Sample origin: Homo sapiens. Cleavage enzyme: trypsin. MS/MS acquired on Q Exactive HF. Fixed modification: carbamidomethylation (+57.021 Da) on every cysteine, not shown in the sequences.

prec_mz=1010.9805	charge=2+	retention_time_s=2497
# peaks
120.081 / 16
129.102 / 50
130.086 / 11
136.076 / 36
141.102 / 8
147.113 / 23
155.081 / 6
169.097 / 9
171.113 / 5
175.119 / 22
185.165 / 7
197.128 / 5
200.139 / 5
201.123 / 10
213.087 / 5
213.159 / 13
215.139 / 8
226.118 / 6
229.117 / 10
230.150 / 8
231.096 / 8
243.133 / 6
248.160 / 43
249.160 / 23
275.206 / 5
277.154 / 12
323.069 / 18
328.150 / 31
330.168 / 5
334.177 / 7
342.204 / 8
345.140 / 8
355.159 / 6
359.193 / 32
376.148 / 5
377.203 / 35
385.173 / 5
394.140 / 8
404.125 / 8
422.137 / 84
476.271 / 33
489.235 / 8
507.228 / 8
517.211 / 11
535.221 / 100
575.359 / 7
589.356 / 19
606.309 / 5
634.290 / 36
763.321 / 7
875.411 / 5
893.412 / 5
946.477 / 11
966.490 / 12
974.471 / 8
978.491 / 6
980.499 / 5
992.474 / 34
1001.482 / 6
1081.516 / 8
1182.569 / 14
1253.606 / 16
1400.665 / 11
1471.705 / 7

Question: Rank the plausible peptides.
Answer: LYGSEAFATDFQ[+0.9840]DSAAAKK (fairly high, 95%)

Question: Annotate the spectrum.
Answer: 120.081 [immonium F] | 129.102 [y1-H2O] | 130.086 [y1-NH3] | 136.076 [immonium Y] | 147.113 [y1] | 249.160 [a2] | 275.206 [y2] | 277.154 [b2] | 334.177 [b3] | 345.140 [internal-GSEA] | 575.359 [y6] | 966.490 [y9] | 1081.516 [y10] | 1182.569 [y11] | 1253.606 [y12] | 1400.665 [y13] | 1471.705 [y14]

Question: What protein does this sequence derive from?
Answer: Alpha-1-antichymotrypsin (SERPINA3, P01011), residues 160 to 178.